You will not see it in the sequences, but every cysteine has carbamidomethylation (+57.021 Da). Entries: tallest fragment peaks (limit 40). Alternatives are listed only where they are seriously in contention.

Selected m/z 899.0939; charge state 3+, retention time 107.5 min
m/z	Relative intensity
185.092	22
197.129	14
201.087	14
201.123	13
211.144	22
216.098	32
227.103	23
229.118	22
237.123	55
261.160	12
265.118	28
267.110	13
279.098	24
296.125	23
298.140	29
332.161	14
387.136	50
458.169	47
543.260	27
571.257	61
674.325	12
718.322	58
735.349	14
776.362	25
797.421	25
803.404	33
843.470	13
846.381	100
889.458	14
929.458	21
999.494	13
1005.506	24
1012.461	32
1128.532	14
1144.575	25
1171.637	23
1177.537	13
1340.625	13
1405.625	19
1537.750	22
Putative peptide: CPEALFQPSFLGMEAAGIHELTYN
Estimated probability: 0.90
Competing matches: -
Mass error: +5.2 ppm
Explained intensity: 68%
Bonds covered: 10 of 23
Protein: Actin (PANT1444_LOCUS18605, A0A6T7U5C1)
Position in protein: 258-281
Species: Phaeocystis antarctica
Cleavage: one end was not made by the enzyme
Fragment matches: internal PS at 185.092, internal EA at 201.087, internal PE at 227.103, internal TY-CO at 237.123, internal LF at 261.160, internal TY at 265.118, internal HE at 267.110, y(2)-NH3 at 279.098, y(2) at 296.125, internal PEA at 298.140, internal PSF at 332.161, b(3) at 387.136, b(4) at 458.169, a(5) at 543.260, b(5) at 571.257, b(6) at 718.322, y(6) at 776.362, b(7) at 846.381, y(7) at 889.458, y(9)-H2O at 999.494, b(9)-H2O at 1012.461, b(10) at 1177.537, y(13) at 1405.625

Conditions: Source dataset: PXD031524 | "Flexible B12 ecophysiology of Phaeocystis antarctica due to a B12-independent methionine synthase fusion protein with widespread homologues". Sample from Phaeocystis antarctica. Tryptic digests of culture proteins; trap and C18 reverse-phase nano-LC (140 min gradient) on a Q Exactive Orbitrap, data-dependent top-10 MS2, label-free. Protease used: trypsin. Mass spectrometer: Q Exactive.